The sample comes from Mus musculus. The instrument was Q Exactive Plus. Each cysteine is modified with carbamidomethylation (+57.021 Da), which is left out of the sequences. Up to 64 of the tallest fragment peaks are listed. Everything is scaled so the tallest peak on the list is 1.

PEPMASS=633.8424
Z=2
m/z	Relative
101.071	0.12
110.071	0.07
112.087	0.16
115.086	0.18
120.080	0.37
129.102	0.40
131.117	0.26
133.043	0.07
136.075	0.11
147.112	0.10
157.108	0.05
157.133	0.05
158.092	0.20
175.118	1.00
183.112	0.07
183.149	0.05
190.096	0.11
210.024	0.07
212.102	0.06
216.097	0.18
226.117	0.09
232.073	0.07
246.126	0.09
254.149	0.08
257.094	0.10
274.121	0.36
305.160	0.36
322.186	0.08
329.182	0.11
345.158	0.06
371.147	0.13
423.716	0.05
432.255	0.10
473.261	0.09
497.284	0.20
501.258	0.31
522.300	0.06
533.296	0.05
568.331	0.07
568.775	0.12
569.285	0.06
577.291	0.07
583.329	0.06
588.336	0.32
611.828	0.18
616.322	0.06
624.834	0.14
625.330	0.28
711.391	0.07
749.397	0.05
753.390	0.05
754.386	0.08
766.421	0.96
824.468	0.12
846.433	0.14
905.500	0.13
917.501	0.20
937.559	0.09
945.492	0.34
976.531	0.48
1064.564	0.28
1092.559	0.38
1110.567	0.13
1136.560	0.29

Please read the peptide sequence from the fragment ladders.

The precursor m/z of 633.8424 at charge 2+ translates to a neutral mass of 1265.670 Da.

In the y series, reading runs from the C-terminus and begins at water plus a proton (19.018):
y1 175.118: +156.100 = R
y2 322.186: +147.068 = F
y4 522.300: +200.114 = a gap that fits L/I + S, or T + V (order open)
y6 766.421: +244.121 = a gap that fits F + P, or L/I + M (order open)
Last y ion to MH+: 500.26 = a gap (residues unknown)

b ladder from the N-terminus, baseline proton = 1.007:
b2 274.121: +273.114 = a gap that fits C(+57.02) + L/I, or S + W (order open)
b3 345.158: +71.037 = A
b4 501.258: +156.100 = R
b 846.433: +345.175 = a gap (residues unknown)
b 945.492: +99.059 = V
b 1092.559: +147.067 = F
What is left from the last b ion to MH+ less water: 156.11 = R

The complement of y 522.300 lies 101.05 from b 846.433: T

Putting the steps together: (273.114 Da)AR(244.121 Da)TVFR. This is not a full sequence.

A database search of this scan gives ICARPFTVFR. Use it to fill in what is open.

273.114: IC(cam), 273.115 by calculation
244.121: PF, 244.121 by calculation
Its calculated mass is 1265.670 Da, and the precursor gives 1265.670.

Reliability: 0.99
Fragment matches: 175.12 y1 | 322.19 y2 | 522.30 y4 | 766.42 y6 | 497.28 y8^2 | 274.12 b2 | 345.16 b3 | 501.26 b4 | 846.43 b7 | 423.72 b7^2 | 945.49 b8 | 1092.56 b9 | 157.11 y1-H2O | 158.09 y1-NH3 | 305.16 y2-NH3 | 749.40 y6-NH3 | 905.50 y7-NH3 | 976.53 y8-NH3 | 1136.56 y9-NH3 | 246.13 a2 | 473.26 a4 | 917.50 a8 | 1064.56 a9 | 624.83 parent-H2O^2 | 625.33 parent-NH3^2 | 232.07 int CA | 112.09 immonium R-NH3 | 120.08 immonium F | 133.04 immonium C(cam)